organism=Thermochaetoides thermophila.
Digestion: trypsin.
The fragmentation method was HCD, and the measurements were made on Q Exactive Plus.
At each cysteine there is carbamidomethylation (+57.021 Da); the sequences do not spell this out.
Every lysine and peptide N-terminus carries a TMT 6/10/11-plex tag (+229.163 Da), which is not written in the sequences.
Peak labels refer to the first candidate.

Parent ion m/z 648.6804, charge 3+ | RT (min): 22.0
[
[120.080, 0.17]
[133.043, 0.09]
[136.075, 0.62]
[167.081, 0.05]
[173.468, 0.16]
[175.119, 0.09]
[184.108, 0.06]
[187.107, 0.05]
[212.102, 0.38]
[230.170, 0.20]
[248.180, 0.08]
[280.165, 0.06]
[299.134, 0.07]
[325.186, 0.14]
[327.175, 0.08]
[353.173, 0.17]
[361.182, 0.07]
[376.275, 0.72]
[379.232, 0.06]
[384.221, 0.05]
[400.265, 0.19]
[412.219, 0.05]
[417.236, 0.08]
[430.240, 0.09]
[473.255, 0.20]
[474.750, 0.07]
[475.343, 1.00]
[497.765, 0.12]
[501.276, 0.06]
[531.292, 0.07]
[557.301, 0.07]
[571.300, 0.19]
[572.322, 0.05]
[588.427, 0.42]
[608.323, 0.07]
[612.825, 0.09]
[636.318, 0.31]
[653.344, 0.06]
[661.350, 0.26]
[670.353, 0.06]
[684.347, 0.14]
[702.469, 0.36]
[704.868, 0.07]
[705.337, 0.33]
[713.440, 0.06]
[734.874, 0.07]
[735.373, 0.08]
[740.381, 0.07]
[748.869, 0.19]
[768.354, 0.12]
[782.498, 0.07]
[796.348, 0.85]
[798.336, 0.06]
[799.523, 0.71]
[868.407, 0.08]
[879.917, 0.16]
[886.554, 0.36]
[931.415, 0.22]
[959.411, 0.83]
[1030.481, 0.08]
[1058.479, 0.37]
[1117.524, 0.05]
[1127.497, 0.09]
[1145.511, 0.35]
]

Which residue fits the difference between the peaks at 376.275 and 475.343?
Gap: 99.068 | Match: valine (V) | Residue mass: 99.068

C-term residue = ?
K = lysine.

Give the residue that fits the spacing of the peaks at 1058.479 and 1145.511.
The residue matching the gap of 87.032 is serine (S), residue mass 87.032.

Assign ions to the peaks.
* 376.275 = y1
* 475.343 = y2
* 588.427 = y3
* 702.469 = y4
* 799.523 = y5
* 400.265 = y5 2+
* 886.554 = y6
* 473.255 = b2
* 636.318 = b3
* 796.348 = b4
* 959.411 = b5
* 1058.479 = b6
* 1145.511 = b7
* 782.498 = y5-NH3
* 1127.497 = b7-H2O
* 608.323 = a3
* 768.354 = a4
* 931.415 = a5
* 1030.481 = a6
* 184.108 = int(PN-CO)
* 187.107 = int(VS)
* 212.102 = int(PN)
* 299.134 = int(SPN)
* 325.186 = int(PNI)
* 412.219 = int(SPNI)
* 133.043 = immonium C(cam)
* 136.075 = immonium Y
* 230.170 = tag ion

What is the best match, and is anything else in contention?
1) ENYCYVSPNIVK [very high]

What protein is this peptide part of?
Actin-related protein 3 (CTHT_0004610, G0RXX3, Chaetomium thermophilum), residues 250 to 261.

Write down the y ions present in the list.
y1, y2, y3, y4, y5 and y6.

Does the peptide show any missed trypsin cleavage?
The peptide contains none.